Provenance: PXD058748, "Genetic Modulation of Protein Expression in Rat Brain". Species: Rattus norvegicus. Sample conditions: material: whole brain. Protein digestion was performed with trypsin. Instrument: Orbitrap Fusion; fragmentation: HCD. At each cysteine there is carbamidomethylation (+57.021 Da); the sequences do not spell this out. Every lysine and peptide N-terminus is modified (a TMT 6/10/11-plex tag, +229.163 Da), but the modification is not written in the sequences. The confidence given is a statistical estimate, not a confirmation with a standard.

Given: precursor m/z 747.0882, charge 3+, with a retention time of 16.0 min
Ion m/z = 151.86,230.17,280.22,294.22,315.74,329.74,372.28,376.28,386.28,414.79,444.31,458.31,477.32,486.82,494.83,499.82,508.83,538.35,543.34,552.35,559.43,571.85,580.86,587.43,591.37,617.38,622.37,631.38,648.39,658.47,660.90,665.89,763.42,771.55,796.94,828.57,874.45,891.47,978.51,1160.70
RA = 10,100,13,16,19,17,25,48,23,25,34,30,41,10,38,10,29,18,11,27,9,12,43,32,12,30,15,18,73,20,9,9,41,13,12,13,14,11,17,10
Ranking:
- KALGSTSGTSQDGNTK, confident
Calculated monoisotopic mass: 2238.2424 Da
Share of listed intensity explained: 77%
Bond coverage: 15 of 15
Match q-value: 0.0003
What each peak is: 230.17 [tag ion] | 294.22 [b1++] | 329.74 [b2++] | 376.28 [y1] | 386.28 [b3++] | 414.79 [b4++] | 458.31 [b5++] | 477.32 [y2] | 499.82 [b6-H2O++] | 508.83 [b6++] | 543.34 [b7-H2O++] | 552.35 [b7++] | 559.43 [a1] | 571.85 [b8-H2O++] | 580.86 [b8++] | 587.43 [b1] | 591.37 [y3] | 622.37 [b9-H2O++] | 631.38 [b9++] | 648.39 [y4] | 658.47 [b2] | 665.89 [b10-H2O++] | 763.42 [y5] | 771.55 [b3] | 828.57 [b4] | 874.45 [y6-NH3] | 891.47 [y6] | 978.51 [y7] | 1160.70 [b8]